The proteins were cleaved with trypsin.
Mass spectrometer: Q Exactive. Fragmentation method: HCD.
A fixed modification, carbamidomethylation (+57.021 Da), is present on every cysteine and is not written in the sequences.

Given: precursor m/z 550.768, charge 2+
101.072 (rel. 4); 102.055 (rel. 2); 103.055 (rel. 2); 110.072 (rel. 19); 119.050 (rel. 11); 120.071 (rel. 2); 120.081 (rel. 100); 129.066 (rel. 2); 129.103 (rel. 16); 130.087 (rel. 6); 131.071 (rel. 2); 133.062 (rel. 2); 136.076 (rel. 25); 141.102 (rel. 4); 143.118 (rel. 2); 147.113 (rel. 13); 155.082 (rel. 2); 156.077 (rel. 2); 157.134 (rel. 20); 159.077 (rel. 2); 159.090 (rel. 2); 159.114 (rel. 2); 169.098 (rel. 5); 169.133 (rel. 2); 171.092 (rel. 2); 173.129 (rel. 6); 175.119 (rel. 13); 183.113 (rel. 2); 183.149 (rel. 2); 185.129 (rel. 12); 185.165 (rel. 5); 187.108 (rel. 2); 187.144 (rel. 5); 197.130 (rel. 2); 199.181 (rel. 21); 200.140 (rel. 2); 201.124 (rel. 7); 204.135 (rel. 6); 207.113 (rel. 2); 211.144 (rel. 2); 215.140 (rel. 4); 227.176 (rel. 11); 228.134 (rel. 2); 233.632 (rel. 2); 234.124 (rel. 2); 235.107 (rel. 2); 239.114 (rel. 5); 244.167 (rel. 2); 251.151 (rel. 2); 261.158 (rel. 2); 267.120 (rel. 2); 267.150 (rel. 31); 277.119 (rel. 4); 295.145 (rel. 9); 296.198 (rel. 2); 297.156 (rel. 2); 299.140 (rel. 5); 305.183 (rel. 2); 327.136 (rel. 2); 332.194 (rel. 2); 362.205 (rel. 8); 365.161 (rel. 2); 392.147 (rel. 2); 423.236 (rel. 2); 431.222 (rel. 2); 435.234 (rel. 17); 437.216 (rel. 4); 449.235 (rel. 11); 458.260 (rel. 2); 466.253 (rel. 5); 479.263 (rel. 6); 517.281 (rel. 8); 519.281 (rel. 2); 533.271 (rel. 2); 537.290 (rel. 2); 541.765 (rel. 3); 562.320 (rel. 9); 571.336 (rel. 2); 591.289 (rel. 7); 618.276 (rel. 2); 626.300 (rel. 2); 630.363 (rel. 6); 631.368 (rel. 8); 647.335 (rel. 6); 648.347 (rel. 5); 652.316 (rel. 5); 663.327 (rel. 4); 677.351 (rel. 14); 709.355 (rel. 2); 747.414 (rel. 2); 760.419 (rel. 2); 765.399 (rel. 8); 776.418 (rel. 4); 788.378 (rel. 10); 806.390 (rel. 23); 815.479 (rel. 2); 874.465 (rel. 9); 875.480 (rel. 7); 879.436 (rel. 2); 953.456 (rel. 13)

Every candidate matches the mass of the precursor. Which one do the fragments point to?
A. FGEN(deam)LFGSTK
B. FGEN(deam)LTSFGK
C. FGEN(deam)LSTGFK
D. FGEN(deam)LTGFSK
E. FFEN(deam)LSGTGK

FFEN(deam)LSGTGK, choice E. Count of matched b and y ions: 2 for A, 3 for B, 2 for C, 2 for D and 10 for E.

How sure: 99%
Peaks accounted for:
102.055	immonium E
120.081	immonium F
129.103	y1-H2O
130.087	y1-NH3
147.113	y1
187.108	y2-NH3
204.135	y2
267.150	a2
295.145	b2
305.183	y3
362.205	y4
392.147	internal FEN(deam)
431.222	y5-H2O
449.235	y5
541.765	precursor-H2O^2
562.320	y6
677.351	y7
788.378	y8-H2O
806.390	y8
953.456	y9